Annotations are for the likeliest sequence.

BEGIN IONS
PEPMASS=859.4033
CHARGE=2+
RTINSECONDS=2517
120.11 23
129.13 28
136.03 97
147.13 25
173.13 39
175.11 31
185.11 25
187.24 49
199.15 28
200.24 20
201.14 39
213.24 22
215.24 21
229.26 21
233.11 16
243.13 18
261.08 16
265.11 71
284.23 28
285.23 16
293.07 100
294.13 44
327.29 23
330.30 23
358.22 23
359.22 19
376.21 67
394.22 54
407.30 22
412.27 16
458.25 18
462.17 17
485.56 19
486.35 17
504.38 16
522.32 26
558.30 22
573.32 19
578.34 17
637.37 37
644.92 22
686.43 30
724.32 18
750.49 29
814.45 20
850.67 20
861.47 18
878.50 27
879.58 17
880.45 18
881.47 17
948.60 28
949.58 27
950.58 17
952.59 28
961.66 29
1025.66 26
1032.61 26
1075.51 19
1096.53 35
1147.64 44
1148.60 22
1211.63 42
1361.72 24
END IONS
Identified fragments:
120.11: imm. F
129.13: y1-H2O
147.13: y1
265.11: a2
293.07: b2
376.21: b3-H2O
394.22: b3
407.30: y3
504.38: y4-H2O or y8-H2O^2
522.32: y4
637.37: y5
750.49: y6
850.67: prec-H2O^2
861.47: y7-NH3
878.50: y7
879.58: y7+i
1025.66: y8
1096.53: y9
1211.63: y10
Candidates:
  YETIDAFQIDDLM[Oxidation]K 0.99
Calculated mass: 1716.7917 Da
Error: +0.2 ppm
Bonds covered: 11 of 13
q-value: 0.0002
Source protein: ATP-dependent zinc metalloprotease FtsH (ftsH, P57462)
Measured neutral mass: 1716.792 Da

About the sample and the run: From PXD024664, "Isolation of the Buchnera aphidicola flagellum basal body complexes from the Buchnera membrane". The sample was prepared from Buchnera aphidicola str. APS (Acyrthosiphon pisum). Tests a procedure to isolate flagellum basal body complexes from the membrane of the aphid endosymbiont Buchnera aphidicola. Samples were taken at five successive purification steps (lysate, pH 10, first spin, third spin, final pellet) and analysed by proteomics to follow the enrichment of flagellum-related proteins. The sample: strain: APS (symbiont of Acyrthosiphon pisum); material: Buchnera cells isolated from pea aphids; host: Acyrthosiphon pisum line LSR1, 4th instar. Enzymatic digestion was performed using trypsin. Measurements were performed with Orbitrap Fusion as the instrument. Expect fragment mass errors of up to 0.5 m/z.